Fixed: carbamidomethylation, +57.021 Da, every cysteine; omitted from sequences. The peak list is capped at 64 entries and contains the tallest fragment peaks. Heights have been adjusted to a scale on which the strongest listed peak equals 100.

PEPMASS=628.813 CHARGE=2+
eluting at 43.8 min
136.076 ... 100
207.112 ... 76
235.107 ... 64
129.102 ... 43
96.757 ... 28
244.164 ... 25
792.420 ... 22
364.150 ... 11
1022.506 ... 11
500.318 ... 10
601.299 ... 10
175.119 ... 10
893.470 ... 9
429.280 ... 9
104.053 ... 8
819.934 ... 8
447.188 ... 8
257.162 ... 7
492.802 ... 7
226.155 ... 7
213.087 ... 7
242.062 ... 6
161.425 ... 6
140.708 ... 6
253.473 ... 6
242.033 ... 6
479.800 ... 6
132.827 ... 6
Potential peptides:
* YAETYEAGKPK 99%
PTMs: none
Formula: C57H85N13O19
Matched intensity: 77%
Bonds covered: 6 of 10
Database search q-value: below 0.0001
Source protein: DNA-directed RNA polymerase subunit (TRIADDRAFT_49721, B3RM26)
Position in protein: 41-51
Stretches of unproven order: Y1-A2, Y5-E6, G8-K9, P10-K11
Peaks accounted for: 136.076 [imm. Y]; 207.112 [a2]; 235.107 [b2]; 129.102 [y1-H2O]; 244.164 [y2]; 792.420 [y7]; 364.150 [b3]; 1022.506 [y9]; 500.318 [y5]; 893.470 [y8]; 429.280 [y4]; 447.188 [b4-H2O]; 257.162 [internal AGK]; 226.155 [y2-H2O]

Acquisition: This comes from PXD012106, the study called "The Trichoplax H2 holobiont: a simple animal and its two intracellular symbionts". Sampled organism(s): Trichoplax sp. H2. Sample details: material: whole animals. Proteins were subjected to digestion with trypsin. For these measurements the instrument was Q Exactive and fragmentation was done by HCD.